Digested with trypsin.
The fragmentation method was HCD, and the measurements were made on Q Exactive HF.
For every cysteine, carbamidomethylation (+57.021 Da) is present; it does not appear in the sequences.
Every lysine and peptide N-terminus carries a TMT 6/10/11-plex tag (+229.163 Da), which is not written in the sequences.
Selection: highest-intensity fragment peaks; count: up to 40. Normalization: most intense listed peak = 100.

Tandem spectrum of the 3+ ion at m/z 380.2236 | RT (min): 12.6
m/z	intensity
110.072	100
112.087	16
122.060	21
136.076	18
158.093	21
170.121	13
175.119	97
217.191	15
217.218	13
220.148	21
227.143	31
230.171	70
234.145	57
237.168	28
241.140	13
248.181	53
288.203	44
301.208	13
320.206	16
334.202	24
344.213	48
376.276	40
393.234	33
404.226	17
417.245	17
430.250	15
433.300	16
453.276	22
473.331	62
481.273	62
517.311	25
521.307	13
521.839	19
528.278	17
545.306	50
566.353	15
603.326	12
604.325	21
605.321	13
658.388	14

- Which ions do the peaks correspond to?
  110.072  imm(H)
112.087  imm(R-NH3)
158.093  y1-NH3+
175.119  y1+
230.171  tag ion
241.140  b2++
288.203  y2+
344.213  b1+
417.245  y3+
453.276  a2+
481.273  b2+
528.278  y4-NH3+
545.306  y4+
658.388  y5+

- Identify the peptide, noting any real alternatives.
  NHLQEIR
Match confidence: confident, 99%

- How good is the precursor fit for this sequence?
  The m/z calculates to 380.2225, so the error is +2.8 ppm.